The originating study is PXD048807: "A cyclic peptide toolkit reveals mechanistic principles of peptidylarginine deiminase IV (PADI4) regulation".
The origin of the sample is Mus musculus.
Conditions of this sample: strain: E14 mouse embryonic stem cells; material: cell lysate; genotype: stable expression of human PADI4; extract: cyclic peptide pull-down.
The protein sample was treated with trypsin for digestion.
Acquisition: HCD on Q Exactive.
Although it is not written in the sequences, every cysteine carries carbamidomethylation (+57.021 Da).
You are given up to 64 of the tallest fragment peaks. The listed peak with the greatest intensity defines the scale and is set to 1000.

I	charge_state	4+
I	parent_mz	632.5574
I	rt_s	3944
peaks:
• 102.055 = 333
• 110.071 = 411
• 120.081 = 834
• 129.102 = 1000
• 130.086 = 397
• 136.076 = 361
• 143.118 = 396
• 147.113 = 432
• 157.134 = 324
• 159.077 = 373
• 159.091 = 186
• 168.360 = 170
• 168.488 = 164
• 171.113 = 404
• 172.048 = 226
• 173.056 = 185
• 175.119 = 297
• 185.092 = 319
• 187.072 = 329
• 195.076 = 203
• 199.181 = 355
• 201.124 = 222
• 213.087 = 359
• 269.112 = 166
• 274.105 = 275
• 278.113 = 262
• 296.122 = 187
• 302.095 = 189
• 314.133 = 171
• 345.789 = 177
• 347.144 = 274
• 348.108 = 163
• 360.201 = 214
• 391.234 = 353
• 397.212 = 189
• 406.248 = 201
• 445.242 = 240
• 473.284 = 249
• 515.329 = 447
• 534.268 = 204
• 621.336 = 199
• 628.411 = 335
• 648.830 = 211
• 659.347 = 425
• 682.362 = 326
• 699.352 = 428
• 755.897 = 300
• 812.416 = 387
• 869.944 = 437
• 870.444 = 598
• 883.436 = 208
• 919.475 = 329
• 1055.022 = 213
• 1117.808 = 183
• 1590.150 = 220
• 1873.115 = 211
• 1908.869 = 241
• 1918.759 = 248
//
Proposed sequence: ETTGDGEVDLLTKELEDFEMKK
Certainty: 90%
Other candidates: n/a
PTMs: none
Molecular formula: C108H175N25O42S
Precursor mass error: -1.7 ppm
Matched intensity: 37%
Cleavages seen: 8 of 21
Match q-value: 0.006
Protein match: ATP-binding cassette sub-family F member 2 (Abcf2, Q99LE6)
Position in protein: 51-72
Peak assignments: 147.113 = y1 | 406.248 = y3 | 682.362 = y5 | 648.830 = y10++ | 699.352 = y11++ | 755.897 = y12++ | 869.944 = y14++ | 919.475 = y15++ | 129.102 = y1-H2O | 130.086 = y1-NH3 | 213.087 = b2-H2O | 314.133 = b3-H2O | 102.055 = a1 | 274.105 = int. TGD | 120.081 = Imm-F | 870.444 = y14++ iso1